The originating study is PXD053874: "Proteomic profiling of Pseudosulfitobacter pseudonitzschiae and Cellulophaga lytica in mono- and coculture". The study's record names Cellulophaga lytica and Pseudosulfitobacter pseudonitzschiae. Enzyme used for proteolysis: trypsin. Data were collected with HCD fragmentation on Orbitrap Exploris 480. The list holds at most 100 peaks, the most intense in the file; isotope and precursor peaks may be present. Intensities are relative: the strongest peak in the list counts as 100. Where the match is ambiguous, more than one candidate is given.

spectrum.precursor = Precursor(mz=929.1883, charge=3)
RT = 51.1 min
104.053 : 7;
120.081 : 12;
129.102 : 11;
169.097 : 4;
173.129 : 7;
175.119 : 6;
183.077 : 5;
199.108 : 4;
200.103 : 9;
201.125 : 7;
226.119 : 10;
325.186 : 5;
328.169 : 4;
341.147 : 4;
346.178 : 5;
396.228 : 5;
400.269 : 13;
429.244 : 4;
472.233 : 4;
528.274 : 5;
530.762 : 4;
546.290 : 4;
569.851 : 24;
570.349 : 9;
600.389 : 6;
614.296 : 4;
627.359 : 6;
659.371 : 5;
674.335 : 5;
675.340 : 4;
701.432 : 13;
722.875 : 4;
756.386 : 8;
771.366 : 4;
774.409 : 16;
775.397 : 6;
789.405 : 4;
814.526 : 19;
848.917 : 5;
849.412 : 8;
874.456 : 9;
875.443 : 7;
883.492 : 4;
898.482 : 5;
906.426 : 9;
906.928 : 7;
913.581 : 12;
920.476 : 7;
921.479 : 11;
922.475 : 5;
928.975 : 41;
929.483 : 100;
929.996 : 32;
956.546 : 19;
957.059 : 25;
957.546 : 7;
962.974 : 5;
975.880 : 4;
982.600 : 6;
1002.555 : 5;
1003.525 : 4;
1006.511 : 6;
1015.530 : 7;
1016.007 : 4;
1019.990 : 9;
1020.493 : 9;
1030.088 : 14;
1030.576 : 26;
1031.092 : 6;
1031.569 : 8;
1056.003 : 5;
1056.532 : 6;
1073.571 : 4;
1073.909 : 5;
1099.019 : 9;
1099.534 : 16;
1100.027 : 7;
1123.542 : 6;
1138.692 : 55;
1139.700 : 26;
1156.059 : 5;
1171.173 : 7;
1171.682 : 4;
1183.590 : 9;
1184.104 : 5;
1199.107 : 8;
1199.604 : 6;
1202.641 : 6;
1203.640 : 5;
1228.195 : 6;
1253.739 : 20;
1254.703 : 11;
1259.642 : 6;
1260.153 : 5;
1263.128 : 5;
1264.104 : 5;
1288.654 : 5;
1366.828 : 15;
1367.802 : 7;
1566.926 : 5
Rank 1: LSMGGPALFPTFSILDPQVITSIPKR 99%
PTMs: none
Molecular formula: C129H209N31O35S
Cleavages seen: 14 of 25
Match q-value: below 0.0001
Organism: Cellulophaga lytica
Observed mass: 2784.543 Da
Residues the ladder does not order: L1-S2, M3-A7, P10-F12, S13-I14, P17-Q18, S22-I23, P24-K25
Peaks accounted for: 1138.692: y10, 1139.700: y10+i, 569.851: y10^2, 1253.739: y11, 956.546: y17^2, 814.526: y7, 1366.828: y12, 1030.088: y18^2, 400.269: y3, 701.432: y6, 120.081: immonium F, 913.581: y8, 226.119: int GPA, 570.349: y10^2+i, 874.456: b9, 201.125: b2, 173.129: a2, 104.053: immonium M, 600.389: y5, 175.119: y1, 627.359: y11^2, 1566.926: y14, 1288.654: b13-18, 346.178: int FPT, 325.186: int PQV, 614.296: b7, 328.169: int FPT-18, 546.290: int PTFSI, 341.147: int DPQ